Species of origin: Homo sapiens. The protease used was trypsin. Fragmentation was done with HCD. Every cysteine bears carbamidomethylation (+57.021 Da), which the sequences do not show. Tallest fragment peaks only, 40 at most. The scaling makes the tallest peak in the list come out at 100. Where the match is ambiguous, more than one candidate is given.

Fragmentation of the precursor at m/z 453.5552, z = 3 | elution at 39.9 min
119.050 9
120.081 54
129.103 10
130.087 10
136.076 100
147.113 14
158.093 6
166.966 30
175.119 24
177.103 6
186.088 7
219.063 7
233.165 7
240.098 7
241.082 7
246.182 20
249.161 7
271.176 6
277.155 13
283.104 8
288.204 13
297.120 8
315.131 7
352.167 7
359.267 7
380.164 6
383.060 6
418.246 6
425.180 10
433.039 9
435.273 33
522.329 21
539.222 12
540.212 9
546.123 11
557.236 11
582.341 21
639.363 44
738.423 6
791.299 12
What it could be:
  QEGQNYGFFLR - 0.99
PTMs: none
Chemical formula: C62H87N17O18
Calculated mass: 1357.6415 Da
Bonds covered: 7 of 10
Protein: Na(+)/H(+) exchange regulatory cofactor NHE-RF3 (PDZK1, Q5T2W1)
Residues: 15-25
Residues whose order the peaks leave open: Q1-G3, Q4-N5
Labelled peaks:
120.08,imm. F
136.08,imm. Y
158.09,y1-NH3
175.12,y1
186.09,int GQ
240.10,b2-H2O
241.08,b2-NH3
271.18,y2-NH3
288.20,y2
297.12,b3-H2O
315.13,b3
352.17,int GFF
418.25,y3-NH3
425.18,b4-H2O
435.27,y3
539.22,b5-H2O
557.24,b5
582.34,y4
639.36,y5